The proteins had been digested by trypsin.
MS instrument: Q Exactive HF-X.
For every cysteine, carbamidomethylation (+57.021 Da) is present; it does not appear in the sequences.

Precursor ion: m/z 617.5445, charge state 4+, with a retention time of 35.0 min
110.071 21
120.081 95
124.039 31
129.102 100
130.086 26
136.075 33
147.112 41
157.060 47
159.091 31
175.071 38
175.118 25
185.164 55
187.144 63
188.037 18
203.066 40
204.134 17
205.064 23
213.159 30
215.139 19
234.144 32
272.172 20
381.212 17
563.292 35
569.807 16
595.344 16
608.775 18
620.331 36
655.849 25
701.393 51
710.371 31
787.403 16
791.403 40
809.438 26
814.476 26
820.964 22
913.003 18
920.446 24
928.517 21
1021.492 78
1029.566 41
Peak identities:
- 120.081: F immonium
- 129.102: y1-H2O
- 130.086: y1-NH3
- 136.075: Y immonium
- 147.112: y1
- 175.071: a2
- 203.066: b2
- 234.144: y2
- 381.212: y3
- 569.807: y10^2
- 595.344: y5
- 620.331: y11^2
- 655.849: y12^2
- 710.371: y6
- 809.438: y7
Peptide call: SDTNGKYEDFATSNKVDLTFSK
Conf.: 90%
Modified residues: none | Formula: C107H163N27O40 | Calculated monoisotopic mass: 2466.1551 Da | Precursor error: -2.5 ppm | Matched intensity: 42% | Backbone bonds with an ion: 10 of 21